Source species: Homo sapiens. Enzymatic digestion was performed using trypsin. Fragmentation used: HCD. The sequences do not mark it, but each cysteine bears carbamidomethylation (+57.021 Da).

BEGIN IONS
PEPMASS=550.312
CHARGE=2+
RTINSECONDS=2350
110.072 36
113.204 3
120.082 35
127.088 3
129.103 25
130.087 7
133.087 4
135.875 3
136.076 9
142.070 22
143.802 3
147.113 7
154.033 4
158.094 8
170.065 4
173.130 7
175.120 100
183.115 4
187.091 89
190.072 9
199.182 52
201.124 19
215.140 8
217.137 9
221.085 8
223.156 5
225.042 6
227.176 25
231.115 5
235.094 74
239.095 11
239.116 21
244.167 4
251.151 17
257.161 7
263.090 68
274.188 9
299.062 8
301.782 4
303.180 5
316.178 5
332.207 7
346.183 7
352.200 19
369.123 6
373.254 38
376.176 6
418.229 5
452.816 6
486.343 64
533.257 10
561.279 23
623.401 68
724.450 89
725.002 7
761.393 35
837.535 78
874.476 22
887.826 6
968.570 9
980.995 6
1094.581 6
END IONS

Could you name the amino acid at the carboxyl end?
Arginine, written R.

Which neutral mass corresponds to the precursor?
The value is 1098.609 Da, the product of (m/z − 1.00728) and 2.

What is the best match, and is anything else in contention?
1. MMLTHLVVR (99%)

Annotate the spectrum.
175.120 -> y1 | 274.188 -> y2 | 373.254 -> y3 | 486.343 -> y4 | 623.401 -> y5 | 724.450 -> y6 | 837.535 -> y7 | 968.570 -> y8 | 263.090 -> b2 | 376.176 -> b3 | 158.094 -> y1-17 | 257.161 -> y2-17 | 235.094 -> a2 | 215.140 -> LT internal | 223.156 -> HL-28 internal | 239.116 -> TH internal | 251.151 -> HL internal | 346.183 -> MLT internal | 352.200 -> LTH internal | 110.072 -> Imm-H

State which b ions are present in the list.
b2 and b3.

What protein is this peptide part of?
Chromodomain-helicase-DNA-binding protein 5 (CHD5, Q8TDI0), residues 1166 to 1174 (not unique: other genes encoding it, 2).